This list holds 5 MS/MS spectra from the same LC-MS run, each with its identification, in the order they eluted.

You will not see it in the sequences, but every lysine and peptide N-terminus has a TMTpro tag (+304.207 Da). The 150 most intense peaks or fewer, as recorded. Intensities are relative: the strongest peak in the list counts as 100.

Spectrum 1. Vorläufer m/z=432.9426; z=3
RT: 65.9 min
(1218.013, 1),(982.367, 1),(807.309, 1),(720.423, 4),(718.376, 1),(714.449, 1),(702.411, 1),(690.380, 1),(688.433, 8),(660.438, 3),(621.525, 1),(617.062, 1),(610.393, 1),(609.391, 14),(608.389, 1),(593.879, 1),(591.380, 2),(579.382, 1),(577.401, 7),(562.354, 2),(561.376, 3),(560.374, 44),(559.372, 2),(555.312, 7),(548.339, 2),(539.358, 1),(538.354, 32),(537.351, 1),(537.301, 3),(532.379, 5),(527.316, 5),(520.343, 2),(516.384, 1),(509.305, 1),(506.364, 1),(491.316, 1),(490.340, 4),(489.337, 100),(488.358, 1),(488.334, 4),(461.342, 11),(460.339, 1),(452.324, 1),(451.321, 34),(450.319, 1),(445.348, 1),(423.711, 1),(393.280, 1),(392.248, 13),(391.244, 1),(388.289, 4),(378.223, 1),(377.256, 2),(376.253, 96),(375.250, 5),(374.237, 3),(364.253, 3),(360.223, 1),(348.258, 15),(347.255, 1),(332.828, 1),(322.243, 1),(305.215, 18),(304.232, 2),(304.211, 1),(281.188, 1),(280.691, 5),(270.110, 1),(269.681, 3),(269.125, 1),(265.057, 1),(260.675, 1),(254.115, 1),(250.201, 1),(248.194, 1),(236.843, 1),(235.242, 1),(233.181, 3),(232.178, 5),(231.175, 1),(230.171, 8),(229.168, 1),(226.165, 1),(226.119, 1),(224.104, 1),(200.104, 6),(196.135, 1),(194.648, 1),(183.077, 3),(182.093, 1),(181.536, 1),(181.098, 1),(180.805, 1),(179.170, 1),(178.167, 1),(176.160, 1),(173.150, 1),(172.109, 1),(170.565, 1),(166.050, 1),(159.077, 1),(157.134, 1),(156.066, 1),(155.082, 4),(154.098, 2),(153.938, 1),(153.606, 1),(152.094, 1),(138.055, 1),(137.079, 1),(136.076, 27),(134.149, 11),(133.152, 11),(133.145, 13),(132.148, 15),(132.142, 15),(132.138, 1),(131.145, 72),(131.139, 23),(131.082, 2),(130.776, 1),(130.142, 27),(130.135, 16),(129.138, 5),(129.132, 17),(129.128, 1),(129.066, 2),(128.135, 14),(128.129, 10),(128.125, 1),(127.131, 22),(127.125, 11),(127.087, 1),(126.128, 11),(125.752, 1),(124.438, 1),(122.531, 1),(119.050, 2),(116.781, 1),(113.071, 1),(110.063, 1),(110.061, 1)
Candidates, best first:
1. AIAQASK | very high
Formula: C45[13C]14H103N11[15N]4O16
Intensity explained: 81%
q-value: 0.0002
Organism: Mus musculus
Order taken from the database: none
Peak labels: b2 = 489.34, b1 = 376.25, reporter ion = 131.15, b3 = 560.37, y1 = 451.32, y2 = 538.35, reporter ion = 130.14, reporter ion = 131.14, reporter ion = 127.13, whole tag = 305.22, reporter ion = 129.13, reporter ion = 130.14, a1 = 348.26, reporter ion = 132.14, reporter ion = 132.15, y3 = 609.39, reporter ion = 128.14, reporter ion = 133.15, reporter ion = 133.15, reporter ion = 134.15, reporter ion = 126.13, a2 = 461.34, reporter ion = 127.13, reporter ion = 128.13, b4 = 688.43, internal AQ = 200.10, reporter ion = 129.14, a3 = 532.38, y4-NH3 = 720.42, b2 13C = 490.34, a4 = 660.44, b3 13C = 561.38, y2++ = 269.68, y3-H2O = 591.38, b1 13C = 377.26, y2-H2O = 520.34, internal AS-CO = 131.08, y4-H2O++ = 360.22, internal AS = 159.08, internal AQ-CO = 172.11, y2-H2O++ = 260.68, y1 13C = 452.32, y3 13C = 610.39, y1++ = 226.17, reporter ion = 128.13, reporter ion = 132.14, y2 13C = 539.36, reporter ion = 129.13

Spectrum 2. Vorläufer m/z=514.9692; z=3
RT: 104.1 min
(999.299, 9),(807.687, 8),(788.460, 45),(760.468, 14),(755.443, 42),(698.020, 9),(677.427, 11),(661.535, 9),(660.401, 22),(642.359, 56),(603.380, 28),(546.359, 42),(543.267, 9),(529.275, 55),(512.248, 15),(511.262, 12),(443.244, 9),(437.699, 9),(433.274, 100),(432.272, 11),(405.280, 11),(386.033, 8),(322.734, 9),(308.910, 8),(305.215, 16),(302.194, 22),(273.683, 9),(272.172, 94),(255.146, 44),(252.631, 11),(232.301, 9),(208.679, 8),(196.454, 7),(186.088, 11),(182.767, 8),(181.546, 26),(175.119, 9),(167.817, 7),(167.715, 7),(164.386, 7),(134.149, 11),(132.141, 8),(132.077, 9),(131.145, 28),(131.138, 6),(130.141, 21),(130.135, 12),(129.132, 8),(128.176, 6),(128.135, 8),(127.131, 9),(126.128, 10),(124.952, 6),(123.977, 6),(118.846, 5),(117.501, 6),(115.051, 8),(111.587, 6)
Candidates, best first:
1. QLGGQLIQEPR | very high
Formula: C61[13C]7H116N18[15N]2O20
Intensity explained: 73%
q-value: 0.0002
Organism: Mus musculus
Order taken from the database: Q8-E9
Peak labels: b1 = 433.27, y2 = 272.17, y5 = 642.36, y4 = 529.28, b5 = 788.46, y2-NH3 = 255.15, y6 = 755.44, b2 = 546.36, b3 = 603.38, reporter ion = 131.15, b4 = 660.40, reporter ion = 130.14, whole tag = 305.22, y4-NH3 = 512.25, a5 = 760.47, y4-H2O = 511.26, reporter ion = 130.14, internal GQ = 186.09, reporter ion = 134.15, a1 = 405.28, reporter ion = 126.13, reporter ion = 127.13, y1 = 175.12, internal GG = 115.05, reporter ion = 128.14, reporter ion = 132.14, reporter ion = 129.13, reporter ion = 131.14

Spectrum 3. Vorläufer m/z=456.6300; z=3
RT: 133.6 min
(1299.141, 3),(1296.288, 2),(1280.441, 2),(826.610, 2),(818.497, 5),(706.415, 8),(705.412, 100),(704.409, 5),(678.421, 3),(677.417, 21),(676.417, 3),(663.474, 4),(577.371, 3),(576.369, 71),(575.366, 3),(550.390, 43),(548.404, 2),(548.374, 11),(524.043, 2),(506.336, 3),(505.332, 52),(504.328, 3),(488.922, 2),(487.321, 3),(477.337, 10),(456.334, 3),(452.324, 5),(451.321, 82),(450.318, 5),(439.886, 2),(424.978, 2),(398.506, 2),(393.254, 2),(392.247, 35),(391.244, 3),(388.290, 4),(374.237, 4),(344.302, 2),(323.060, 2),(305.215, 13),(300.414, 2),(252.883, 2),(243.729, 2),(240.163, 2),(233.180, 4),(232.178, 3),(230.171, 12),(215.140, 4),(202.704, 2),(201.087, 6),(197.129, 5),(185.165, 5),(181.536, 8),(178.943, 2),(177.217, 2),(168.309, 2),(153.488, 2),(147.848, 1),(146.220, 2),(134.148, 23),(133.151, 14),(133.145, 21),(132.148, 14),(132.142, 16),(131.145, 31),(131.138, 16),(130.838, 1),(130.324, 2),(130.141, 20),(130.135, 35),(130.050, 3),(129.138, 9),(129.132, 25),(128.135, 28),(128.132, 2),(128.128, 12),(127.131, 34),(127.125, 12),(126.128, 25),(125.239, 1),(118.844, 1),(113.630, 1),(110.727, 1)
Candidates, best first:
1. SLAEIVK | very high
Formula: C50[13C]14H112N10[15N]4O17
Intensity explained: 86%
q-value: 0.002
Organism: Mus musculus
Order taken from the database: none
Peak labels: b4 = 705.41, y1 = 451.32, b3 = 576.37, b2 = 505.33, y2 = 550.39, b1 = 392.25, reporter ion = 130.14, reporter ion = 127.13, reporter ion = 131.15, reporter ion = 128.14, reporter ion = 126.13, reporter ion = 129.13, reporter ion = 134.15, a4 = 677.42, reporter ion = 133.15, reporter ion = 130.14, reporter ion = 131.14, reporter ion = 132.14, reporter ion = 132.15, reporter ion = 133.15, whole tag = 305.22, reporter ion = 127.13, reporter ion = 128.13, a3 = 548.37, a2 = 477.34, reporter ion = 129.14, b4 13C = 706.42, internal AE = 201.09, b5 = 818.50, y1 13C = 452.32, y3 = 663.47, b2-H2O = 487.32, b2 13C = 506.34, b3 13C = 577.37, a4 13C = 678.42, b1 13C = 393.25, reporter ion = 128.13

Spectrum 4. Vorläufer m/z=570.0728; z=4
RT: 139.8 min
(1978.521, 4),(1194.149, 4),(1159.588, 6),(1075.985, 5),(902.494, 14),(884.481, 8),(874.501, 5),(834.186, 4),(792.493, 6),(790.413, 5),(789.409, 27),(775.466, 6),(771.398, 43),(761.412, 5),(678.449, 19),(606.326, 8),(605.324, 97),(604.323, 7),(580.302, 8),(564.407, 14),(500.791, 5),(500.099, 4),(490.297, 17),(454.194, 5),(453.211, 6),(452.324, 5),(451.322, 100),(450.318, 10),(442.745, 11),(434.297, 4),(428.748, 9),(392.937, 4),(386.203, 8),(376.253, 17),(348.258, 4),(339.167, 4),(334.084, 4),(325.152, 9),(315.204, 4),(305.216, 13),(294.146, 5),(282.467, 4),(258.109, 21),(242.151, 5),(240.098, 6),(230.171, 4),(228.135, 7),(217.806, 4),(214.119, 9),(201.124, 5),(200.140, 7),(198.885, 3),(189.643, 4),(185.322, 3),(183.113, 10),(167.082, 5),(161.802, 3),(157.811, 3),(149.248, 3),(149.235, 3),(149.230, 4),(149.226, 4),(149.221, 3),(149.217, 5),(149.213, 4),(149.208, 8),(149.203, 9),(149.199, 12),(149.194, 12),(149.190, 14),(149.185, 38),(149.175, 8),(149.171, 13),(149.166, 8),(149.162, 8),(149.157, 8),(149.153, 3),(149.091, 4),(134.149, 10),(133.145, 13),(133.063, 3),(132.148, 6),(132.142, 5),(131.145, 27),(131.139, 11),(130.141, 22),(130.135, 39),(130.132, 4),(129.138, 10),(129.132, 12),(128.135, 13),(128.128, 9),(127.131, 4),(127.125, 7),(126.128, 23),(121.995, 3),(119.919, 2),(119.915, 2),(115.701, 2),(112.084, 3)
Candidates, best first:
1. ANDPSLQEVNLNNIK | very high
Formula: C86[13C]14H167N23[15N]4O32
Intensity explained: 68%
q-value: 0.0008
Organism: Mus musculus
Order taken from the database: P4-S5, Q7-E8, V9-L11
Peak labels: y1 = 451.32, b3 = 605.32, b5-H2O = 771.40, reporter ion = 130.14, reporter ion = 131.15, b5 = 789.41, reporter ion = 126.13, reporter ion = 130.14, internal QE = 258.11, y3 = 678.45, b1 = 376.25, b2 = 490.30, y2 = 564.41, b6 = 902.49, reporter ion = 128.14, reporter ion = 133.15, whole tag = 305.22, reporter ion = 129.13, reporter ion = 131.14, reporter ion = 134.15, internal SL-H2O = 183.11, reporter ion = 129.14, reporter ion = 128.13, internal VN = 214.12, b6-H2O = 884.48, b3 13C = 606.33, internal NL-CO = 200.14, internal NL = 228.14, reporter ion = 127.13, reporter ion = 132.15, internal QE-H2O = 240.10, b8 = 1159.59, y4-NH3 = 775.47, y4 = 792.49, internal LQ = 242.15, a5 = 761.41, internal SL = 201.12, reporter ion = 132.14, a6 = 874.50, b5 13C = 790.41, y1 13C = 452.32, a1 = 348.26, y1-NH3 = 434.30, reporter ion = 130.13, reporter ion = 127.13

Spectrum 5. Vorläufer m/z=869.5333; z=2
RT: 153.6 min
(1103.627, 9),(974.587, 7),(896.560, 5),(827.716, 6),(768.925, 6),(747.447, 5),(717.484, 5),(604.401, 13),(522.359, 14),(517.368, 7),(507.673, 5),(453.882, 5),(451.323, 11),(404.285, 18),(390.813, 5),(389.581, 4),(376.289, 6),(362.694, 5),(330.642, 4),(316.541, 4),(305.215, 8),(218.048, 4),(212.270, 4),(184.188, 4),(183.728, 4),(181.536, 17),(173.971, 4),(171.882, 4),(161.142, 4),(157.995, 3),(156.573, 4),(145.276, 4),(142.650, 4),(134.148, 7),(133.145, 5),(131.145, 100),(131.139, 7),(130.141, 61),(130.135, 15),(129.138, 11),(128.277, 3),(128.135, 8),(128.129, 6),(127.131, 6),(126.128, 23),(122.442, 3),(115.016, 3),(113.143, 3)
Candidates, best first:
1. VLSLQEEIAK | very high
Formula: C66[13C]14H138N14[15N]4O23
Intensity explained: 74%
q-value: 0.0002
Organism: Mus musculus
Order taken from the database: Q5-E6
Peak labels: reporter ion = 131.15, reporter ion = 130.14, reporter ion = 126.13, b1 = 404.29, reporter ion = 130.14, y2 = 522.36, b3 = 604.40, reporter ion = 129.14, y1 = 451.32, b7 = 1103.63, whole tag = 305.22, reporter ion = 128.14, b6 = 974.59, reporter ion = 134.15, b2 = 517.37, reporter ion = 131.14, a1 = 376.29, reporter ion = 127.13, reporter ion = 128.13, reporter ion = 133.15, b4 = 717.48

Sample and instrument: Material from Mus musculus was analysed. The study asks whether chronic fluoxetine treatment in young adulthood changes the synaptic proteome of the cerebral cortex in the Ts65Dn Down syndrome mouse model compared with euploid littermates. Male trisomic and euploid mice received fluoxetine or water from 28 to 88 days of age (4 per group), and synaptic fractions were compared by multiplexed quantitative proteomics. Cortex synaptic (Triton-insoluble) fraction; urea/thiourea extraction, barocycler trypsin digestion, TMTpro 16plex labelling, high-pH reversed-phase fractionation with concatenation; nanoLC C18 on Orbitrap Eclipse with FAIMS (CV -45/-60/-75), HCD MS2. The sample: strain: Ts65Dn x B6C3F1 offspring; material: cerebral cortex synaptic fraction; extract: Triton-insoluble synaptic fraction. The sample was digested using trypsin.